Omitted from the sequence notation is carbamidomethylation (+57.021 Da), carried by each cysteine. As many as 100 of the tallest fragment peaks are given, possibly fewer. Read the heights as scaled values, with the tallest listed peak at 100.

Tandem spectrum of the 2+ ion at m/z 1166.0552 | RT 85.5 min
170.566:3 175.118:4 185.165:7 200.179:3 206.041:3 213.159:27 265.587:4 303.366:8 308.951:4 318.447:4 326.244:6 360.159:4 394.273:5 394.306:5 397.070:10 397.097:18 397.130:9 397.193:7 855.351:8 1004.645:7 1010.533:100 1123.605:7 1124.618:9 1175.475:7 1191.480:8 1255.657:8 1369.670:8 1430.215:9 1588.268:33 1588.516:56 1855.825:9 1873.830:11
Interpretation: VLIMDTCEDMIPEYLSFVR 0.90
Mods: only the fixed ones | Calculated mass: 2330.0997 Da | Mass error: -1.6 ppm | Explained intensity: 42% | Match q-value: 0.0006 | Order taken from the database: V1-L2, M4-E8, D9-M10, P12-V18
Peak labels: y1 175.118, y8 1010.533, y9 1123.605, y11 1369.670, b2 213.159, b3 326.244, a2 185.165, internal IMD 360.159, y9 iso1 1124.618

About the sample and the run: Species of origin: Schistosoma mansoni. Proteolytic enzyme: trypsin. Tandem mass spectra were obtained on Q Exactive HF.